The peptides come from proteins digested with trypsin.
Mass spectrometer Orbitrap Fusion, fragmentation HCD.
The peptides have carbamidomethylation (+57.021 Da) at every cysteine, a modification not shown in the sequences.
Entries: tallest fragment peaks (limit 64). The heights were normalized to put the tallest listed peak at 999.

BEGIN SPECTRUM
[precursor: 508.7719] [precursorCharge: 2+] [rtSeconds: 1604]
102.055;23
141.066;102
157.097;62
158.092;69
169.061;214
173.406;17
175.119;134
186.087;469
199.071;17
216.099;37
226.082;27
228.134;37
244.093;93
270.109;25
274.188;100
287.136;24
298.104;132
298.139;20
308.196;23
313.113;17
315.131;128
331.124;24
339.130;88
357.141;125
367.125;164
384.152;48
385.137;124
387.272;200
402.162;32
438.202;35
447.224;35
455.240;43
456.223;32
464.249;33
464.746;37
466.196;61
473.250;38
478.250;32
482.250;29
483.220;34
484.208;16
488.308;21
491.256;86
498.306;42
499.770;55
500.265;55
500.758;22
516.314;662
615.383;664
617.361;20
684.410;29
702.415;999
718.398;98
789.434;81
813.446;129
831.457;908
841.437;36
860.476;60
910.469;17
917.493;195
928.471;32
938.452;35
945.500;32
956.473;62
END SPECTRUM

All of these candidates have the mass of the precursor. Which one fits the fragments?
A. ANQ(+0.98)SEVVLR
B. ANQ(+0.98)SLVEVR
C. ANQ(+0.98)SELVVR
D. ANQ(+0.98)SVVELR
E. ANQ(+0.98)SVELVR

Answer: E

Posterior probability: 99%
Peak labels:
* 175.119 = y(1)
* 274.188 = y(2)
* 387.272 = y(3)
* 516.314 = y(4)
* 615.383 = y(5)
* 308.196 = y(5)²⁺
* 702.415 = y(6)
* 831.457 = y(7)
* 945.500 = y(8)
* 473.250 = y(8)²⁺
* 186.087 = b(2)
* 315.131 = b(3)
* 402.162 = b(4)
* 498.306 = y(4)-H2O
* 684.410 = y(6)-H2O
* 813.446 = y(7)-H2O
* 928.471 = y(8)-NH3
* 464.249 = y(8)-H2O²⁺
* 169.061 = b(2)-NH3
* 298.104 = b(3)-NH3
* 384.152 = b(4)-H2O
* 385.137 = b(4)-NH3
* 483.220 = b(5)-H2O
* 484.208 = b(5)-NH3
* 158.092 = a(2)
* 287.136 = a(3)
* 499.770 = parent-H2O²⁺
* 216.099 = int NQ(+0.98)-CO
* 244.093 = int NQ(+0.98)
* 313.113 = int NQ(+0.98)S-H2O
* 331.124 = int NQ(+0.98)S
* 102.055 = imm. E
* 464.746 = y(8)-H2O²⁺ M+1